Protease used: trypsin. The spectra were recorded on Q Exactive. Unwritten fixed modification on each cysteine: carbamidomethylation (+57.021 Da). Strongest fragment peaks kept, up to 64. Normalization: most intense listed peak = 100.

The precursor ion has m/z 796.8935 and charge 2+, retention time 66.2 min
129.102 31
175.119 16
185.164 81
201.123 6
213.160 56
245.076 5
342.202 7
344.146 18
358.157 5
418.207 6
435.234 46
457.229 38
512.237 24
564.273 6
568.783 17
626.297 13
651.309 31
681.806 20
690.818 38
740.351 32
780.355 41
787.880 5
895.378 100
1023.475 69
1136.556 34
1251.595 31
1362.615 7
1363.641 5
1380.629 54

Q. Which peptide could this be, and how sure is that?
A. IVEDLKDESEPYR (near certain, 99%)

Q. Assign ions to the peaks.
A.
y1	175.12
a2	185.16
b2	213.16
int(ED)	245.08
b3	342.20
int(VED)	344.15
y3-NH3	418.21
y3	435.23
b4	457.23
y8++	512.24
y4	564.27
y9++	568.78
y10++	626.30
y5	651.31
y11-H2O++	681.81
y11++	690.82
y12++	740.35
y6	780.36
y7	895.38
y8	1023.48
y9	1136.56
y10	1251.60
y11-H2O	1362.62
y11	1380.63

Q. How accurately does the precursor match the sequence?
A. Against the calculated m/z of 796.8938, the error is -0.3 ppm.

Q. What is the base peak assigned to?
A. The identity of the m/z 895.378 peak is y7: the last 7 residues (DESEPYR), charge 1+.

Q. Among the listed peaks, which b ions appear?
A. b2, b3 and b4.